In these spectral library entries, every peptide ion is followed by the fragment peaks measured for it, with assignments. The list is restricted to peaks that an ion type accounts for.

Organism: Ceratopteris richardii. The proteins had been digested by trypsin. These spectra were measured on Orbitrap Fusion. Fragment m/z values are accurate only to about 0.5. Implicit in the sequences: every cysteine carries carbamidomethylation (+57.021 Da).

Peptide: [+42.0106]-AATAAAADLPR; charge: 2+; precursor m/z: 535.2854
175.1 (int. 4) y1
185.1 (int. 6) b2
272.2 (int. 3) y2
385.1 (int. 15) y3
386.2 (int. 1) y3 isotope
434.4 (int. 10) y9-18^2
443.3 (int. 16) y9^2
478.8 (int. 34) y10^2
526.0 (int. 32) parent-18^2
570.3 (int. 100) b7
642.3 (int. 2) y6
667.3 (int. 2) b8-18
685.4 (int. 28) b8
686.3 (int. 7) b8 isotope
767.4 (int. 2) y8-17
885.4 (int. 4) y9
886.3 (int. 3) y9 isotope
956.5 (int. 2) y10
Match probability: 99%

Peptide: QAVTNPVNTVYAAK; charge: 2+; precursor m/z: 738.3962
299.2 (int. 5) b3
383.3 (int. 2) b4-17
452.2 (int. 7) y4
453.2 (int. 1) y4 isotope
481.8 (int. 3) y9^2
496.2 (int. 3) b5-18
497.3 (int. 6) b5-17
498.4 (int. 1) b5-17 isotope
514.3 (int. 5) b5
515.3 (int. 1) b5 isotope
589.4 (int. 3) y11^2
594.4 (int. 2) b6-17
652.4 (int. 3) y6
729.5 (int. 100) parent-18^2
766.4 (int. 6) y7
767.4 (int. 3) y7 isotope
908.5 (int. 2) b9-17
962.5 (int. 51) y9
963.4 (int. 27) y9 isotope
1076.5 (int. 12) y10
1077.4 (int. 6) y10 isotope
1177.6 (int. 17) y11
1178.5 (int. 12) y11 isotope
1276.7 (int. 5) y12
1277.6 (int. 3) y12 isotope
Match probability: 99%

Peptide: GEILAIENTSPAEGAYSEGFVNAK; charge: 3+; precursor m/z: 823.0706
332.2 (int. 18) y3
484.3 (int. 22) b5
508.0 (int. 17) y9^2
578.3 (int. 25) y5
597.4 (int. 49) b6
635.3 (int. 95) y6
718.5 (int. 41) b15-18^2
726.4 (int. 37) b7
764.1 (int. 70) y15^2
808.9 (int. 30) b16^2
814.4 (int. 43) y16^2
851.4 (int. 73) y8
871.7 (int. 35) y17^2
936.1 (int. 100) y18^2
941.4 (int. 27) b9
942.4 (int. 17) b9 isotope
992.6 (int. 63) y19^2
1014.4 (int. 62) y9
1015.5 (int. 25) y9 isotope
1019.1 (int. 41) b20^2
1068.7 (int. 29) b21^2
1084.5 (int. 18) y21^2
1126.0 (int. 17) b22^2
1142.6 (int. 16) y11
1152.2 (int. 16) b23-18^2
1161.2 (int. 30) b23^2
Match probability: 99%

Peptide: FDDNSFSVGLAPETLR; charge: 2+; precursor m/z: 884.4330
561.2 (int. 11) b5-18
579.2 (int. 10) b5
615.3 (int. 100) y5
616.2 (int. 26) y5 isotope
686.4 (int. 61) y6
687.2 (int. 16) y6 isotope
799.5 (int. 23) y7
800.6 (int. 10) y7 isotope
811.4 (int. 30) y15^2
856.4 (int. 93) y8
857.4 (int. 49) y8 isotope
912.3 (int. 11) b8
955.4 (int. 24) y9
956.6 (int. 8) y9 isotope
1042.5 (int. 34) y10
1043.5 (int. 17) y10 isotope
1065.5 (int. 7) b10-17
1082.5 (int. 25) b10
1153.4 (int. 58) b11
Match probability: 99%